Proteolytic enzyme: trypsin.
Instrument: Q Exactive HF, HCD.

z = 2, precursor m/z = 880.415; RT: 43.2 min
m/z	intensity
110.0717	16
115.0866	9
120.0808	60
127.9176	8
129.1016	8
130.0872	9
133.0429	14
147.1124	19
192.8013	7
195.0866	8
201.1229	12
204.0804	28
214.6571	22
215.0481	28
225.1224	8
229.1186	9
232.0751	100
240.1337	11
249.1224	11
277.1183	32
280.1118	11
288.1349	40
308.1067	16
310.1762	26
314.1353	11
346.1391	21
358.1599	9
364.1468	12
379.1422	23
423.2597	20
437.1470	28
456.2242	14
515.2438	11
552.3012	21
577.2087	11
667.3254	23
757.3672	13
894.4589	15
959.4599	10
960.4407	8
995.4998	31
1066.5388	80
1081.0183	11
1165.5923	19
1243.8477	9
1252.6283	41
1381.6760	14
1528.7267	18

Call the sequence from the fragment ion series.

The uncharged mass of the precursor at m/z 880.415 (2+) is 1758.815 Da.

Take water plus a proton (19.018) as the start and read the y series from the C-terminus:
y1 147.1124: +128.0946 = K
y2 310.1762: +163.0638 = Y
y3 423.2597: +113.0835 = L/I
y4 552.3012: +129.0415 = E
y5 667.3254: +115.0242 = D
y7 894.4589: +227.1335 = maybe A + R, or L/I + N, or Q + V; order not shown
y8 995.4998: +101.0409 = T
y9 1066.5388: +71.0390 = A
y10 1165.5923: +99.0535 = V
y11 1252.6283: +87.0360 = S
y12 1381.6760: +129.0477 = E
y13 1528.7267: +147.0507 = F
MH+ minus the last y ion: 231.10 = residues left unassigned

Take a proton (1.007) as the start and read the b series from the N-terminus:
b2 232.0751: +231.0678 = maybe A + C(+57.02); order not shown
b3 379.1422: +147.0671 = F

These steps get as far as (231.0678 Da)FESVAT(227.1335 Da)DELYK, leaving the gaps open. L is written for L/I.

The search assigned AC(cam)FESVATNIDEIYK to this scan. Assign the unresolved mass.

- AC(cam): calculated 231.068, observed 231.0678
- NI: calculated 227.127, observed 227.1335
Its calculated mass is 1758.813 Da, and the precursor gives 1758.815.

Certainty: secure, 99%
Assignments:
120.0808	imm. F
129.1016	y1-H2O
130.0872	y1-NH3
133.0429	imm. C(cam)
147.1124	y1
201.1229	internal ID-CO
204.0804	a2
229.1186	internal ID
232.0751	b2
249.1224	internal FE-CO
277.1183	internal FE
280.1118	internal C(cam)F-CO
308.1067	internal C(cam)F
310.1762	y2
346.1391	internal FES-H2O
358.1599	internal IDE
364.1468	internal FES
379.1422	b3
423.2597	y3
437.1470	internal C(cam)FE
552.3012	y4
577.2087	b5-H2O
667.3254	y5
894.4589	y7
995.4998	y8
1066.5388	y9
1165.5923	y10
1252.6283	y11
1381.6760	y12
1528.7267	y13